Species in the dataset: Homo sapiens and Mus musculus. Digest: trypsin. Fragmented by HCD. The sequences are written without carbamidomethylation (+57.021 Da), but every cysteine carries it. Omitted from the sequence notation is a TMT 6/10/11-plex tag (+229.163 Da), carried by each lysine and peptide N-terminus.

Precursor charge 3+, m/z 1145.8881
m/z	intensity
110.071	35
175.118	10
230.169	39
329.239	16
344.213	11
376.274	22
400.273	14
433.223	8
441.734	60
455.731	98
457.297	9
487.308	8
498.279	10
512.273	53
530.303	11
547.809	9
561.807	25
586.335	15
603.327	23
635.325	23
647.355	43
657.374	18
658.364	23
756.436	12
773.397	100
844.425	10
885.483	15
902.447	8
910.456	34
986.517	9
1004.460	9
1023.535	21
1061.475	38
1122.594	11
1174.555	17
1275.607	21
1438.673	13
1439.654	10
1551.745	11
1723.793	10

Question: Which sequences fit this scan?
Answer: VASGNDHLVM(+15.99)LTNDGDLYTLGCGEQGQLGR (prob. 0.99)

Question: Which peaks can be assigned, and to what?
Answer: 110.07 is immonium H | 175.12 is y1 | 230.17 is cleaved tag | 329.24 is b1 | 400.27 is b2 | 455.73 is b7 2+ | 487.31 is b3 | 512.27 is b8 2+ | 530.30 is y5 | 561.81 is b9 2+ | 635.33 is b10 2+ | 658.36 is b5 | 773.40 is b6 | 844.43 is y8 | 910.46 is b7 | 1004.46 is y9 | 1023.54 is b8 | 1061.48 is y10 | 1122.59 is b9 | 1174.56 is y11 | 1275.61 is y12 | 1438.67 is y13 | 1551.75 is y14 | 1723.79 is y16

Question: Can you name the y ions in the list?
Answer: y1, y5, y8, y9, y10, y11, y12, y13, y14 and y16.

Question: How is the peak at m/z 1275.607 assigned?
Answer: m/z 1275.607: y12, the last 12 residues (TLGCGEQGQLGR), charge 1+.

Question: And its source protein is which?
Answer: Regulator of chromosome condensation (Rcc1, Q8VE37, Mus musculus), residues 177 to 206.

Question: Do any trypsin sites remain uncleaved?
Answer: None.